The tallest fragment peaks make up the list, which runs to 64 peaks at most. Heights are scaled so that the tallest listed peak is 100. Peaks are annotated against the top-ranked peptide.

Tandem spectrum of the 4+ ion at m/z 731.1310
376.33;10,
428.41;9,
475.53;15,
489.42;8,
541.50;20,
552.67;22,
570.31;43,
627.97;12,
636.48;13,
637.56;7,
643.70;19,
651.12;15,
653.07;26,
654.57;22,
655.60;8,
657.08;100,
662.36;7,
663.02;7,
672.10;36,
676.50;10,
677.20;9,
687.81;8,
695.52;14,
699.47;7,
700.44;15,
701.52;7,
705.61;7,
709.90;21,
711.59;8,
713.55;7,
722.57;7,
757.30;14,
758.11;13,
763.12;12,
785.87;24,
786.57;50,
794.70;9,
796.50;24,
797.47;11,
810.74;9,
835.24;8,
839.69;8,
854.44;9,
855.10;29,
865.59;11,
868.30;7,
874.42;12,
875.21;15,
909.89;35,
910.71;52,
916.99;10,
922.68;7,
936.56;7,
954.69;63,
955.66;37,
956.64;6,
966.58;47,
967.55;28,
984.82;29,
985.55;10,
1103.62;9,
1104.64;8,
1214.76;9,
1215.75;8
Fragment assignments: 489.42 (y4+), 636.48 (y5+), 796.50 (y6+), 966.58 (y8+), 1103.62 (y9+), 785.87 (y14++), 854.44 (y15++), 570.31 (y15+++), 984.82 (y17++), 657.08 (y17+++), 794.70 (y21+++), 428.41 (b2+), 541.50 (b3+), 654.57 (b4+), 711.59 (b5+), 839.69 (b6+), 954.69 (b7+), 1214.76 (b9+), 676.50 (b10++), 810.74 (b13++), 909.89 (b15++), 653.07 (b16+++), 672.10 (b17+++), 763.12 (b19+++), 865.59 (b14-H2O++ or y23+++), 637.56 (y5+ M+1), 655.60 (b4+ M+1), 797.47 (y6+ M+1), 955.66 (b7+ M+1), 967.55 (y8+ M+1), 1104.64 (y9+ M+1), 1215.75 (b9+ M+1)
Top candidate: [+229.1629]-VVILGQDPYHGPNQAHGLC[+57.0215]FSVQR (almost certain, 99%)
Modifications: a TMT 6/10/11-plex tag on the N-terminus and carbamidomethylation on C19
Mass error: -0.7 ppm
Bond coverage: 15 of 23
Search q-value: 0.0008
Protein: Uracil-DNA glycosylase (UNG, P13051)
Neutral mass: 2920.495 Da
Residues whose order the peaks leave open: V1-V2, P8-Y9, G11-N13, Q14-A15, S21-R24

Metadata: The sample was prepared from Homo sapiens. Sample details: run type: fraction series; strain: Jurkat; material: cells; health: T-cell acute lymphoblastic leukemia cell line; time: 4 hours; tmt channels: vehicle (DMSO) x3, ALV1 1 µM, ALV2 1 µM; fraction: 24. The sample was digested using trypsin. Instrument and fragmentation method: Orbitrap Fusion Lumos, CID. The fragment scans are low resolution (about ±0.5 m/z).